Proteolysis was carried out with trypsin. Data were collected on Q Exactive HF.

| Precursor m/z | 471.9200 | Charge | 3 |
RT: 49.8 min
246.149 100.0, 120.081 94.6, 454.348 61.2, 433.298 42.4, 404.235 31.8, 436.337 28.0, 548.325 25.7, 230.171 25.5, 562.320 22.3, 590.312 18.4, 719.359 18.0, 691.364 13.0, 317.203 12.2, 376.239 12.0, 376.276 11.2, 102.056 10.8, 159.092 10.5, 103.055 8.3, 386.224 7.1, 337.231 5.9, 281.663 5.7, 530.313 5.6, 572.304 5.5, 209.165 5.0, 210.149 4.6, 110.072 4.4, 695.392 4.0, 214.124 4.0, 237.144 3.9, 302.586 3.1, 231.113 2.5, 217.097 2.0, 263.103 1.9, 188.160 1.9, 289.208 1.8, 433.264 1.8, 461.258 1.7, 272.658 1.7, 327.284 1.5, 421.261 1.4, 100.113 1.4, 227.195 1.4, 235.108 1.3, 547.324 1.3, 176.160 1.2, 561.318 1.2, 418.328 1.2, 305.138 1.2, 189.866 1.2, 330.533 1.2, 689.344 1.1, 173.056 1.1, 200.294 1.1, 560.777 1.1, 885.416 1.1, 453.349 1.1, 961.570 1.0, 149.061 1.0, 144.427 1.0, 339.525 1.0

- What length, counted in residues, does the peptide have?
  A total of 8 residues.

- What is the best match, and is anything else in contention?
  [+229.1629]-SSWEFDGK[+229.1629] - secure

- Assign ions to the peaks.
  imm. E	102.056
imm. F	120.081
imm. W	159.092
internal DG	173.056
cleaved tag	230.171
internal FD-CO	235.108
internal FD	263.103
a1	289.208
b1	317.203
a2	376.239
y1	376.276
b2-H2O	386.224
b2	404.235
y2	433.298
y3-H2O	530.313
y3	548.325
a3	562.320
b3-H2O	572.304
b3	590.312
a4	691.364
y4	695.392
b4	719.359

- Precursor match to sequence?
  Since the calculated m/z is 471.9187, the error works out to +2.8 ppm.

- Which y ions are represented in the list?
  y1, y2, y3 and y4.

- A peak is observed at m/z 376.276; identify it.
  At m/z 376.276 the ion is y1, which denotes the last residue (K), charge 1+.